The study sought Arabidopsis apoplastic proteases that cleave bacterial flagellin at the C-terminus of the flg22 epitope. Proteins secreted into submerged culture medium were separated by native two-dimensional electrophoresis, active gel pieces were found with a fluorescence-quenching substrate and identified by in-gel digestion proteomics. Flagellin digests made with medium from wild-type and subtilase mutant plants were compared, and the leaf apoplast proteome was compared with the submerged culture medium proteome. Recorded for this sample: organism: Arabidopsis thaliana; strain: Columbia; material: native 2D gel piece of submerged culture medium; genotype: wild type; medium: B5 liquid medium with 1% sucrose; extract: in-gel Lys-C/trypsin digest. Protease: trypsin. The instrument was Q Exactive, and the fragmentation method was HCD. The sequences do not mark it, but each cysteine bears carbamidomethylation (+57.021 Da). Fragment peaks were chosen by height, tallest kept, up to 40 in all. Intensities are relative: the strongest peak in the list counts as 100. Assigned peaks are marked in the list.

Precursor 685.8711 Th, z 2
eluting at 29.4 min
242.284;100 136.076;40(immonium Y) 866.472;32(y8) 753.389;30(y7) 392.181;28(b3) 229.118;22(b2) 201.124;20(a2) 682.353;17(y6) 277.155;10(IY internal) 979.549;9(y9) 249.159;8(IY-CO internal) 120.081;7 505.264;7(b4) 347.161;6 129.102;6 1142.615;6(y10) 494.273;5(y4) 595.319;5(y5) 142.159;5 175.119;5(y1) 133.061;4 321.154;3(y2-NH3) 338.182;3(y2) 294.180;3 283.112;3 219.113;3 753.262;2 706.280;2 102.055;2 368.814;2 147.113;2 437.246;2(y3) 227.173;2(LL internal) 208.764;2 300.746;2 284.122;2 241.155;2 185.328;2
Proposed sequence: DIYLLASTGVYR (prob. 99%)
Modifications: none | Monoisotopic mass: 1369.7242 Da | Precursor mass error: +2.5 ppm